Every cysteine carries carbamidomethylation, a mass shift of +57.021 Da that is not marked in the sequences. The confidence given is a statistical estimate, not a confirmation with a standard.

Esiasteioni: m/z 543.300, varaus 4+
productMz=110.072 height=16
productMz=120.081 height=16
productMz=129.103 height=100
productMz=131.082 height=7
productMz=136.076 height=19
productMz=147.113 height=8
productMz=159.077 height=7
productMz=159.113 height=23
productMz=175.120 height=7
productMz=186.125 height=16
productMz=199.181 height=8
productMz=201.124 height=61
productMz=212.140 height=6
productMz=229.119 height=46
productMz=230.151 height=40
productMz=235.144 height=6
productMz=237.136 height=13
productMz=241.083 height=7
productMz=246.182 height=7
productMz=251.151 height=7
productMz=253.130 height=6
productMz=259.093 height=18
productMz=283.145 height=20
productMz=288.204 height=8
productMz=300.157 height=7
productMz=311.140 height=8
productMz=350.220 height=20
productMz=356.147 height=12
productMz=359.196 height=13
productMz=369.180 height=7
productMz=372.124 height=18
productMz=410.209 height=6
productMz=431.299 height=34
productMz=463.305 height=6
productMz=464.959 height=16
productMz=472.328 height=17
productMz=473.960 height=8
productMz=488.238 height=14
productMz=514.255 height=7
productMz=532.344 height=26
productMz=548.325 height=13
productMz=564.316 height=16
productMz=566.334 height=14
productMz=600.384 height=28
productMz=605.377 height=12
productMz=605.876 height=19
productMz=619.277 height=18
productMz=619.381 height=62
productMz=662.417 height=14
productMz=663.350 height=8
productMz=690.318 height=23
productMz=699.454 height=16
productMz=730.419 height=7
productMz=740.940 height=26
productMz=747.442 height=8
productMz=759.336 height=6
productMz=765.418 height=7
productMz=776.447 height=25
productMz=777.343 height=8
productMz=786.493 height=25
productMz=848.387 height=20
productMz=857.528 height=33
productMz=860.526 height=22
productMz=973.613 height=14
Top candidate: TKEEMASALVHILQSTGKVK (90%)
PTMs: none
Chemical formula: C94H164N26O30S
Bond coverage: 16 of 19
Protein: Disabled homolog 2-interacting protein (DAB2IP, Q5VWQ8)
Species: Homo sapiens
Neutral mass: 2169.171 Da
Residues the ladder does not order: T1-K2, V10-H11, G17-K18
Explained peaks: Imm-H 110.072 | y1-18 129.103 | y1 147.113 | b2-18 212.140 | b2 230.151 | y2 246.182 | internal LVH 350.220 | b3 359.196 | y4 431.299 | internal LVHI 463.305 | b4 488.238 | y5 532.344 | y11^2 605.377 | b5 619.277 | y6 619.381 | b6 690.318 | y7-17 730.419 | y14^2 740.940 | y7 747.442 | b7-18 759.336 | b7 777.343 | b8 848.387 | y8 860.526 | y9 973.613

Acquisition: Biological source: Homo sapiens. The peptides come from proteins digested with trypsin. How were the ions fragmented? By HCD.